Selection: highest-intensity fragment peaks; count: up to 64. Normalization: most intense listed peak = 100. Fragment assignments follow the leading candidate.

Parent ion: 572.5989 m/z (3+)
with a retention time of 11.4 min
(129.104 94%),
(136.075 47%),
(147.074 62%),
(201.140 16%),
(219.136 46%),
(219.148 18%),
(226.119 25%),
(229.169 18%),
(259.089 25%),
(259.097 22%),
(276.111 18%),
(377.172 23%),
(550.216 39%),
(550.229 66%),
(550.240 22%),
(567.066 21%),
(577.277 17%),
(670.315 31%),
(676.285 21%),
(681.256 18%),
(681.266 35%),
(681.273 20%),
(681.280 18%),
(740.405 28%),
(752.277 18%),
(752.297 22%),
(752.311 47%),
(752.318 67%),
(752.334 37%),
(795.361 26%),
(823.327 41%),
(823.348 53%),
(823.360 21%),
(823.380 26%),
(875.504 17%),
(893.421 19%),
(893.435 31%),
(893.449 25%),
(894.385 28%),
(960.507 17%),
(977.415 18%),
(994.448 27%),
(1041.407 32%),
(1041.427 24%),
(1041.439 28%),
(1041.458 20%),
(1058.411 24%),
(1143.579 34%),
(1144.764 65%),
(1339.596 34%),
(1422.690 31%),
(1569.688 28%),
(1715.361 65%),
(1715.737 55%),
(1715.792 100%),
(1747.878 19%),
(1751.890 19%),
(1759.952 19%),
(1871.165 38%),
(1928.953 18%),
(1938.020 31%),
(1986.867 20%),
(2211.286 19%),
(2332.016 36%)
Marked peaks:
147.074,y1
377.172,y3
893.435,y8
550.229,b4
681.266,b5
752.297,b6
823.348,b7
894.385,b8
1041.407,b9
1339.596,b12
670.315,b12 2+
1569.688,b14
259.089,y2-NH3
977.415,b9-CH4SO
136.075,imm Y
Suggested sequence: RYDDMAAAM[+15.9949]KAVTEQ (prob. 99%)
PTMs: oxidation on M9; Elemental formula: C70H114N20O26S2; Calculated mass: 1714.7655 Da; Taxon: Homo sapiens

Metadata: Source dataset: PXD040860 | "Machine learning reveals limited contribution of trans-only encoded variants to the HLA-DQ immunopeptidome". Origin (species): Homo sapiens. Which protease was used? None; the peptides were measured undigested. Source instrument: TripleTOF 5600.